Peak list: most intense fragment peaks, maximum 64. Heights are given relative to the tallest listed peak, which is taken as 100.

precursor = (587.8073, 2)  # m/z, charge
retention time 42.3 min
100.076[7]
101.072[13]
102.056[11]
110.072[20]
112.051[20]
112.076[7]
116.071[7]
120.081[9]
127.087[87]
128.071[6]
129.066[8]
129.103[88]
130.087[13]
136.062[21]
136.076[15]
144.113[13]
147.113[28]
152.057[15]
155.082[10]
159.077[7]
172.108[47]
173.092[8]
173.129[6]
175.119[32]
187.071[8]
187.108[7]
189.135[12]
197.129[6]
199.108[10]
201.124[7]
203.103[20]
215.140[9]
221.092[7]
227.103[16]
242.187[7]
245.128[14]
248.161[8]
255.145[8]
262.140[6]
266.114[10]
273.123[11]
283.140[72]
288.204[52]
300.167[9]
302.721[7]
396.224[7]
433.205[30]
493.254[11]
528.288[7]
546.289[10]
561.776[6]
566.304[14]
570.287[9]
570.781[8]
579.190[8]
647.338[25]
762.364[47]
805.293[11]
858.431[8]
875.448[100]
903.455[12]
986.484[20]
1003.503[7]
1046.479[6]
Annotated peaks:
147.113 y1 +K
262.140 y2 +D
433.205 y4 +GN
546.289 y5 +L
647.338 y6 +T
762.364 y7 +D
875.448 y8 +L
1003.503 y9 +Q
172.108 b1 +(+43.01)-K
300.167 b2 +Q
129.103 y1-H2O
130.087 y1-NH3
986.484 y9-NH3
493.254 y9-H2O++
283.140 b2-NH3
396.224 b3-NH3
144.113 a1
197.129 int(TL-H2O)
215.140 int(TL)
101.072 immonium Q
Possible peptides:
#1 (+43.01)-KQLDTLGNDK | 99%
Modifications: carbamylation on the N-terminus
Molecular formula: C48H83N15O19
Monoisotopic mass: 1173.5990 Da
Error: +0.9 ppm
Intensity explained: 49%
Protein: Keratin, type II cytoskeletal 4 (KRT4, P19013)
Residues: 197-206
Species: Homo sapiens
Order not fixed by the main ion series: G7-N8

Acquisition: Source organism: Homo sapiens. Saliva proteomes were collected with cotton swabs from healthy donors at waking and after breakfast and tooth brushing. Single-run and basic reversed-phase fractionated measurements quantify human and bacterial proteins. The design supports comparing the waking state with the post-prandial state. Recorded for this sample: material: saliva; clinical group: healthy; fraction: 3. The digesting enzyme was trypsin. The spectra were recorded with HCD fragmentation.